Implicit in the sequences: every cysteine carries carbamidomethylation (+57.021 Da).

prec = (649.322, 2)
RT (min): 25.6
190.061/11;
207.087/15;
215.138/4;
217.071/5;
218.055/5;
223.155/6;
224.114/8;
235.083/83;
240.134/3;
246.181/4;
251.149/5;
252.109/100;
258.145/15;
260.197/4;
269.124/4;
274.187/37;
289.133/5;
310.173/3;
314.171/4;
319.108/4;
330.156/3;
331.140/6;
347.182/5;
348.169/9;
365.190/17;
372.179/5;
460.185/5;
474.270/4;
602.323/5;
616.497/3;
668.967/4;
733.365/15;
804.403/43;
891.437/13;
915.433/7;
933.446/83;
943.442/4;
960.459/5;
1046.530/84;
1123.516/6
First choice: NHLEAMQAEVR
Confidence: 99%
PTMs: none; Chemical formula: C53H88N18O18S; Calculated mass: 1296.6245 Da; Explained intensity: 82%; Bond coverage: 8 of 10; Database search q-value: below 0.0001; Organism: Leishmania mexicana; Neutral mass: 1296.629 Da
Ions assigned:
mz,ion
274.187,y2+
474.270,y4+
602.323,y5+
733.365,y6+
804.403,y7+
933.446,y8+
1046.530,y9+
252.109,b2+
365.190,b3+
1123.516,b10+
915.433,y8-H2O+
235.083,b2-NH3+
347.182,b3-H2O+
348.169,b3-NH3+
224.114,a2+
223.155,HL-CO internal
251.149,HL internal
314.171,LEA internal
331.140,AMQ internal
460.185,EAMQ internal

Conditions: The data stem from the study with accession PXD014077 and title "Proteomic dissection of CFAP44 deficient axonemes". The specimen is from Leishmania mexicana MHOM/GT/2001/U1103. Sample conditions: strain: MHOM/GT/2001/U1103 Cas9 T7; material: flagellar skeletons (axonemes) of promastigotes; genotype: parental (Cas9 T7); extract: detergent- and salt-insoluble flagellar skeleton fraction. The proteins had been digested by trypsin. Fragmentation by HCD; spectra measured on Q Exactive.